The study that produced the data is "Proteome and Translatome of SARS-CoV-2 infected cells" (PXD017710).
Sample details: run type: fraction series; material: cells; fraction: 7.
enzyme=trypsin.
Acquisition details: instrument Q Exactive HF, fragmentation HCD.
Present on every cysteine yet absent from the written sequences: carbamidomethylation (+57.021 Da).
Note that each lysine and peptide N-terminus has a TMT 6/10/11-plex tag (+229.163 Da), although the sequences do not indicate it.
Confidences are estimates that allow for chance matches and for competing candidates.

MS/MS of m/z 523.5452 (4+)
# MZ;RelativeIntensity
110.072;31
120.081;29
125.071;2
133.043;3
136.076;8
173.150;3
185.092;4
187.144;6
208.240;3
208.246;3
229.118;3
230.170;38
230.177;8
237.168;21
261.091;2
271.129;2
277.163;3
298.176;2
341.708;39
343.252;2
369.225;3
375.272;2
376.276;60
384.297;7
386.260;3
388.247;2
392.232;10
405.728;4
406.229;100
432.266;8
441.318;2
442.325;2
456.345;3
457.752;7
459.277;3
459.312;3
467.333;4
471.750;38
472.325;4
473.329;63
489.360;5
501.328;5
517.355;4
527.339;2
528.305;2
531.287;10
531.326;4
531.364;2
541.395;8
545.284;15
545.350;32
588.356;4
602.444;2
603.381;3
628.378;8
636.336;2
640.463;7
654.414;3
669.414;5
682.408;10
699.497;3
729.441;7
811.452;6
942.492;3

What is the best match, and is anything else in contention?
TTIHEMFLSTLDPK
P(correct): 99%

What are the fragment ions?
376.28 y1 | 473.33 y2 | 237.17 y2++ | 588.36 y3 | 432.27 b2 | 545.35 b3 | 682.41 b4 | 341.71 b4++ | 811.45 b5 | 406.23 b5++ | 942.49 b6 | 471.75 b6++ | 545.28 b7++ | 527.34 b3-H2O | 636.34 b9-H2O++ | 517.36 a3 | 654.41 a4 | 229.12 int. LD | 261.09 int. EM | 110.07 imm H | 120.08 imm F | 230.17 whole tag